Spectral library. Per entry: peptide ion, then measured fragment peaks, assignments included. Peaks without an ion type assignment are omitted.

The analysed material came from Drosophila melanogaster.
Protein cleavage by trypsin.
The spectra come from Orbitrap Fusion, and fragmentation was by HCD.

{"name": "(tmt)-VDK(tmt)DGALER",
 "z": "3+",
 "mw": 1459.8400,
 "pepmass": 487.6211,
 "moz": [112.087, 158.092, 175.119, 215.139, 230.170, 243.134, 287.134, 301.243, 304.161, 329.238, 400.219, 401.265, 417.245, 444.265, 458.779, 473.293, 509.296, 522.808, 545.304, 566.811, 579.350, 643.873, 660.331, 1132.615],
 "ab": [0.12, 0.15, 1.00, 0.03, 0.50, 0.04, 0.08, 0.11, 0.05, 0.10, 0.06, 0.04, 0.03, 0.23, 0.38, 0.06, 0.22, 0.71, 0.82, 0.13, 0.19, 0.12, 0.07, 0.04],
 "ion": ["imm. R-NH3", "y(1)-NH3", "y(1)", "internal LE-CO", "intact tag", "internal LE", "y(2)-NH3", "a(1)", "y(2)", "b(1)", "y(3)-NH3", "b(3)^2", "y(3)", "b(2)", "b(4)^2", "internal DK(tmt)", "y(7)^2", "b(6)^2", "y(5)", "y(8)^2", "b(7)^2", "b(8)^2", "y(6)", "y(8)"]}
Conf.: 0.99

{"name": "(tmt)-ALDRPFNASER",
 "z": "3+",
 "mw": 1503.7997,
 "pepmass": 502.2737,
 "moz": [112.087, 120.081, 158.092, 175.119, 230.170, 301.207, 343.214, 391.192, 414.291, 462.230, 488.751, 522.295, 529.318, 557.813, 559.247, 576.273, 601.330, 668.395, 723.341, 803.367, 820.393, 1074.496, 1187.577],
 "ab": [0.24, 0.11, 0.19, 0.74, 1.00, 0.23, 0.09, 0.07, 0.21, 0.14, 0.28, 0.15, 0.32, 0.08, 0.11, 0.24, 0.11, 0.32, 0.17, 0.08, 0.52, 0.08, 0.07],
 "ion": ["imm. R-NH3", "imm. F", "y(1)-NH3", "y(1)", "intact tag", "b(1)", "b(4)^2", "y(3)", "b(2)", "y(4)", "y(8)^2", "b(7)^2", "b(3)", "b(8)^2", "y(5)-NH3", "y(5)", "b(9)^2", "b(4)-NH3", "y(6)", "y(7)-NH3", "y(7)", "y(9)-NH3", "y(10)-NH3"]}
Conf.: 0.99

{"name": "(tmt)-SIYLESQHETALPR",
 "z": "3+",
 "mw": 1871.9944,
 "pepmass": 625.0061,
 "moz": [110.071, 112.087, 136.076, 158.092, 173.091, 175.119, 230.170, 255.145, 272.171, 317.203, 412.225, 430.286, 456.291, 557.341, 593.348, 658.840, 668.370, 686.383, 706.433, 823.442, 835.477, 922.508, 1050.573],
 "ab": [0.68, 0.15, 0.24, 0.15, 0.08, 0.43, 1.00, 0.17, 0.13, 0.15, 0.11, 0.22, 0.09, 0.25, 0.47, 0.11, 0.10, 0.32, 0.25, 0.22, 0.28, 0.12, 0.11],
 "ion": ["imm. H", "imm. R-NH3", "imm. Y", "y(1)-NH3", "internal TA", "y(1)", "intact tag", "y(2)-NH3", "y(2)", "b(1)", "y(7)^2", "b(2)", "y(4)", "y(5)", "b(3)", "b(9)^2", "y(6)-H2O", "y(6)", "b(4)", "y(7)", "b(5)", "b(6)", "b(7)"]}
Conf.: 0.99

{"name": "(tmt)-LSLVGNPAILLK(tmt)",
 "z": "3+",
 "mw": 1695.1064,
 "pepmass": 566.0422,
 "moz": [230.170, 376.275, 489.360, 543.370, 602.442, 699.459, 715.528, 785.506, 813.501],
 "ab": [0.30, 0.47, 0.62, 0.15, 0.24, 0.38, 0.26, 0.22, 1.00],
 "ion": ["intact tag", "y(1)", "y(2)", "b(3)", "y(3)", "b(5)", "y(4)", "a(6)", "b(6)"]}
Conf.: 0.99